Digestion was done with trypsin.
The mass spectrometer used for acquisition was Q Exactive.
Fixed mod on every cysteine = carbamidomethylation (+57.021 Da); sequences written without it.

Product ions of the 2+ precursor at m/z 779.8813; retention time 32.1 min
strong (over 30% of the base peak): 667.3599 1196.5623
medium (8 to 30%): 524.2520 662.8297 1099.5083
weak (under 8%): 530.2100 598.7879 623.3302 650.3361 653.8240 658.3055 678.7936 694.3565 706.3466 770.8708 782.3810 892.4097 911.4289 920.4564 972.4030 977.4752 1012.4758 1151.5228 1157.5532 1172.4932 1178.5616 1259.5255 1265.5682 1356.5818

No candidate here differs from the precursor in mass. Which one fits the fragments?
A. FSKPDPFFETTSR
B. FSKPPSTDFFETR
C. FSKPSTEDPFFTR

Select C (FSKPSTEDPFFTR). Matched b and y ions: 5 for A, 5 for B and 10 for C.

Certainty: 99%
Fragment ions: 530.2100 is int. PSTED, 598.7879 is y10^2+, 650.3361 is y5-17, 653.8240 is y11-18^2+, 662.8297 is y11^2+, 667.3599 is y5, 706.3466 is y12^2+, 770.8708 is precursor-18^2+, 782.3810 is y6, 892.4097 is b8, 911.4289 is y7, 1012.4758 is y8, 1099.5083 is y9, 1178.5616 is y10-18, 1196.5623 is y10, 1265.5682 is b11-18